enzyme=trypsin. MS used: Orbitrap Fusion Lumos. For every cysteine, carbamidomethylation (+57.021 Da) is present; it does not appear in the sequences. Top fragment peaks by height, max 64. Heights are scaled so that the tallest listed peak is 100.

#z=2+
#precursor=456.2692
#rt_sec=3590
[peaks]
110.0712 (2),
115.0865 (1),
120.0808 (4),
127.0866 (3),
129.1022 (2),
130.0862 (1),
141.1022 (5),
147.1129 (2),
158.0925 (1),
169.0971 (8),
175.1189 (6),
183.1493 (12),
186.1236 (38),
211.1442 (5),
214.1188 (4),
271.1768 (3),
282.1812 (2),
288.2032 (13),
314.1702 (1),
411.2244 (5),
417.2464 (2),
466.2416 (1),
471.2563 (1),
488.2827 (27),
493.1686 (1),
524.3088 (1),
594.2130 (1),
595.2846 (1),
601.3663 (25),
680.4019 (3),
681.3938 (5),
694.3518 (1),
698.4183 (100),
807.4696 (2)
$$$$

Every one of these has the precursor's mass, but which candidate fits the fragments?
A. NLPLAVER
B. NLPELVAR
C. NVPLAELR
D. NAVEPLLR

NVPLAELR, choice C. Ion types: b and y; matched: 1 for A, 1 for B, 7 for C and 2 for D.

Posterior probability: 99%
Identified fragments:
158.0925  y1-NH3
175.1189  y1
183.1493  int. PL-CO
186.1236  a2
211.1442  int. PL
214.1188  b2
271.1768  y2-NH3
282.1812  int. PLA
288.2032  y2
314.1702  int. LAE
411.2244  int. PLAE
417.2464  y3
471.2563  y4-NH3
488.2827  y4
524.3088  int. PLAEL
601.3663  y5
681.3938  y6-NH3
698.4183  y6